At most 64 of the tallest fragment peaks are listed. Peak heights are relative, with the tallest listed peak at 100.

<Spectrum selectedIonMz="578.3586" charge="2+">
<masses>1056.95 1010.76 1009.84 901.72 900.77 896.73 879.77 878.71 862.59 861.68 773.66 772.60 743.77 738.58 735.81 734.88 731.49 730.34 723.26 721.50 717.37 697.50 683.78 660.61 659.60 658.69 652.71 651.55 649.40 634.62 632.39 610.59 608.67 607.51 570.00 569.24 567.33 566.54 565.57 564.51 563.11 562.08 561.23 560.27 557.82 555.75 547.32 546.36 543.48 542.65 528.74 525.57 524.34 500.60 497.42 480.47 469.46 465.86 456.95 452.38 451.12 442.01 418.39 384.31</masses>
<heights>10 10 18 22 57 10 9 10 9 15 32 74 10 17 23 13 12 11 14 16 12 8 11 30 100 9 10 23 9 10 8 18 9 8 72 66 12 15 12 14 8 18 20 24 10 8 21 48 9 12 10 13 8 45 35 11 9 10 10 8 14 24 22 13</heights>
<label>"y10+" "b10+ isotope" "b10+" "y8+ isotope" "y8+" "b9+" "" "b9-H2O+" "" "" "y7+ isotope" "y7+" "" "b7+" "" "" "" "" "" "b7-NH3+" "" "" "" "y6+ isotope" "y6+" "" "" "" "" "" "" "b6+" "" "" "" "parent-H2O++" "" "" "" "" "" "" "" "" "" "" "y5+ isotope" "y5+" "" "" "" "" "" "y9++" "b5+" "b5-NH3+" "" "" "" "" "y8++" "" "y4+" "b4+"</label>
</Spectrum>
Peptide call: VGVQIIQSALK, probability 99%
Monoisotopic mass: 1154.7023 Da
Mass error: +0.3 ppm
Bond coverage: 9 of 10
Stretches of unproven order: S8-A9

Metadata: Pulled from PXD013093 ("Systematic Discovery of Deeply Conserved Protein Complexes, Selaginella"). This sample is of Selaginella moellendorffii origin. Experimental condition: run type: fraction series; material: green tissue; extract: native protein extract, size exclusion chromatography; fraction: SEC fraction 04. The protease here was trypsin. These spectra were measured on Orbitrap Fusion Lumos. Fragment tolerance: 0.5 m/z.